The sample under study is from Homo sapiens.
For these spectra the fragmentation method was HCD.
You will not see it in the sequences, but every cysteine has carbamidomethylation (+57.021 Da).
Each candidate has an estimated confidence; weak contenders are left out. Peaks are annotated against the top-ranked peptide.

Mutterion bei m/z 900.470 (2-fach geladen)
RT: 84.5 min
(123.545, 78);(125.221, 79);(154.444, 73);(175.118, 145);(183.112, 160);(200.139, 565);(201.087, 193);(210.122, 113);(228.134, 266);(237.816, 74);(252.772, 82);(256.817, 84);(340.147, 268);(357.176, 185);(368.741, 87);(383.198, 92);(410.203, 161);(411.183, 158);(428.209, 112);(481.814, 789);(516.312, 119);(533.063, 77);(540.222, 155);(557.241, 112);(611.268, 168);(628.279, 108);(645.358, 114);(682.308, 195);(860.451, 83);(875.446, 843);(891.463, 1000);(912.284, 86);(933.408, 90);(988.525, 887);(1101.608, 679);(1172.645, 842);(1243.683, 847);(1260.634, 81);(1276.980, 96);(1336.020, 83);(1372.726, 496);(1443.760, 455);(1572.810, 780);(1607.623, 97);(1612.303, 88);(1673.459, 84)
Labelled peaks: 175.118 = y1, 516.312 = y4, 645.358 = y5, 875.446 = y7, 988.525 = y8, 1101.608 = y9, 1172.645 = y10, 1243.683 = y11, 1372.726 = y12, 1443.760 = y13, 1572.810 = y14, 228.134 = b2, 357.176 = b3, 428.209 = b4, 210.122 = b2-H2O, 340.147 = b3-NH3, 410.203 = b4-H2O, 411.183 = b4-NH3, 540.222 = b5-NH3, 611.268 = b6-NH3, 682.308 = b7-NH3, 200.139 = a2, 891.463 = precursor-H2O++, 201.087 = EA internal
Suggested sequence: QVEAEAALLTEEVLER
How sure: very high, 99%
PTMs: none
Formula: C77H130N20O29
Cleavages seen: 11 of 15
Precursor neutral mass: 1798.925 Da